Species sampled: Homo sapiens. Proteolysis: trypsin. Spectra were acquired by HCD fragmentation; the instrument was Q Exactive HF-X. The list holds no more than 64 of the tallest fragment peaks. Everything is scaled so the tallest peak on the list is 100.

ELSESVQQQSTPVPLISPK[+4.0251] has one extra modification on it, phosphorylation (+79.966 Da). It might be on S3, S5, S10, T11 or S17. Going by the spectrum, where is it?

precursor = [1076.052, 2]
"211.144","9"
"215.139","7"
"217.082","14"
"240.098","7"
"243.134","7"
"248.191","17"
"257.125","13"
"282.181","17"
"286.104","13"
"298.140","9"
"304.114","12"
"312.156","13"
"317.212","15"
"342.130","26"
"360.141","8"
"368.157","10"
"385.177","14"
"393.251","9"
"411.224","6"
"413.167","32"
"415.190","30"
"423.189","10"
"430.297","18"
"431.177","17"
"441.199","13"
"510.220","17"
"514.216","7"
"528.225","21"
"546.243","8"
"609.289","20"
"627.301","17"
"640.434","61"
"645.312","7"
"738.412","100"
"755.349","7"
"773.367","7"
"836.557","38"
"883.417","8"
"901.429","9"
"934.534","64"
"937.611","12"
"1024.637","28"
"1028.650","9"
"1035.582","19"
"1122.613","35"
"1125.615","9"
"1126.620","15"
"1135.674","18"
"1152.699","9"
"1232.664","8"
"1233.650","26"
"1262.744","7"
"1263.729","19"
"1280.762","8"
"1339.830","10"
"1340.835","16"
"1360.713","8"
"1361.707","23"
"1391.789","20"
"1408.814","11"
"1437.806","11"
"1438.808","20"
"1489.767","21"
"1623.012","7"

S17, not T11, is consistent with y(3) at 415.190, y(6) at 738.412 and y(8) at 934.534. Evidence: y(3) at 415.190, y(6) at 738.412 and y(8) at 934.534. Fits S17. Does not fit S10. The site that agrees with y(6) at 738.412, y(8) at 934.534 and y(10) at 1122.613 is S17 and not S5. Assigned site S17: ELSESVQQQSTPVPLIS[+79.9663]PK[+4.0251].

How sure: high
Identified fragments: y(6) 738.412 | y(8) 934.534 | y(6)-H3PO4 640.434 | y(8)-H3PO4 836.557 | y(10) 1122.613 | y(3) 415.190 | y(10)-H3PO4 1024.637 | y(11)-NH3 1233.650 | y(12)-NH3 1361.707 | y(13)-NH3 1489.767 | y(9) 1035.582 | y(4)-H3PO4 430.297 | b(6)-H2O 627.301 | y(2) 248.191 | y(3)-H3PO4 317.212 | internal SE 217.082 | internal SES-H2O 286.104 | b(3)-H2O 312.156 | b(4)-H2O 441.199 | internal QQ 257.125 | y(9)-H3PO4 937.611 | internal SES 304.114 | y(13)-H3PO4 1408.814 | y(11)-H3PO4 1152.699 | internal PL 211.144 | b(8) 901.429 | y(12)-H3PO4 1280.762 | y(12)-H2O 1360.713 | b(8)-H2O 883.417 | b(5) 546.243 | y(11)-H2O 1232.664 | a(2) 215.139 | b(6) 645.312 | b(7) 773.367 | b(2) 243.134